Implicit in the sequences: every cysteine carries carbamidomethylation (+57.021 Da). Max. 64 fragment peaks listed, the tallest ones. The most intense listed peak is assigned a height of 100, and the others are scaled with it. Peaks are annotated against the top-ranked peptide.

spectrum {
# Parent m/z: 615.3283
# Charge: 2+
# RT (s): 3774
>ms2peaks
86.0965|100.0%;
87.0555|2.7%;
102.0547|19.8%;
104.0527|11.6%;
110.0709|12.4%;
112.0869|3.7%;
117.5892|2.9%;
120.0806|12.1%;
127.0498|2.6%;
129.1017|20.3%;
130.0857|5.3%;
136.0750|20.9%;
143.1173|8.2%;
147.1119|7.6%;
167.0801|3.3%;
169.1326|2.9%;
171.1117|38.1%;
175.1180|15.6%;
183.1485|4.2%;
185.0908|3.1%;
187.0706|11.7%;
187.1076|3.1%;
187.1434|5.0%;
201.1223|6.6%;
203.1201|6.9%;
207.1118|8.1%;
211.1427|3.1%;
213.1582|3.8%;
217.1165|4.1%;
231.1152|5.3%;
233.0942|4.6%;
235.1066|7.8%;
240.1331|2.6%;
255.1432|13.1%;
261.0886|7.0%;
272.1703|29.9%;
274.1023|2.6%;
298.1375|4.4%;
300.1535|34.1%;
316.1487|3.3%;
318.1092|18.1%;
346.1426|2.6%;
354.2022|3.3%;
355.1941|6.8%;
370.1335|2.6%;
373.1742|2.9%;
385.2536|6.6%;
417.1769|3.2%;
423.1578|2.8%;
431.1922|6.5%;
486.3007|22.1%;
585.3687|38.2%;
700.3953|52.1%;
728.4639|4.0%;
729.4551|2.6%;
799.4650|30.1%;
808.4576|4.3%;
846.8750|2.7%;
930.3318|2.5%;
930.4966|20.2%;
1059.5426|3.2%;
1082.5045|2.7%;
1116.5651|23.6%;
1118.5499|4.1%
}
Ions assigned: 86.0965 = immonium L/I, 102.0547 = immonium E, 104.0527 = immonium M, 112.0869 = immonium R-NH3, 143.1173 = a2+, 171.1117 = b2+, 175.1180 = y1+, 183.1485 = int. IP-CO, 187.0706 = int. GE, 201.1223 = int. VT, 203.1201 = int. MV-CO, 211.1427 = int. IP, 231.1152 = int. MV, 233.0942 = int. EM-CO, 255.1432 = y2-NH3+, 261.0886 = int. EM, 272.1703 = y2+, 298.1375 = int. DVT-H2O, 300.1535 = b3+, 316.1487 = int. DVT, 318.1092 = int. GEM, 346.1426 = int. MVD, 385.2536 = y3+, 417.1769 = int. GEMV, 431.1922 = b4+, 486.3007 = y4+, 585.3687 = y5+, 700.3953 = y6+, 799.4650 = y7+, 930.4966 = y8+, 1059.5426 = y9+, 1116.5651 = y10+
Possible identities:
  IGEMVDVTIPR, 0.99
Mods: none
Calculated mass: 1228.6486 Da
Error: -5.3 ppm
Protein's organism: Nitrospira moscoviensis

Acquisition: Taxon: Nitrospira moscoviensis. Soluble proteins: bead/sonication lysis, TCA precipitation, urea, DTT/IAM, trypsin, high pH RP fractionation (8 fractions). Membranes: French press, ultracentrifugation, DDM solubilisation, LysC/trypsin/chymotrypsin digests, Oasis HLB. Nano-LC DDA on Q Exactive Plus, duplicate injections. Recorded for this sample: run type: fraction series; strain: M-1; genome: NZ_CP011801.1; material: cells; medium: NOB mineral salts medium with nitrite; setting: membrane bioreactor, steady state; extract: soluble protein fraction, high pH reversed-phase fractionated; fraction: high pH fraction 4. Proteins were subjected to digestion with trypsin.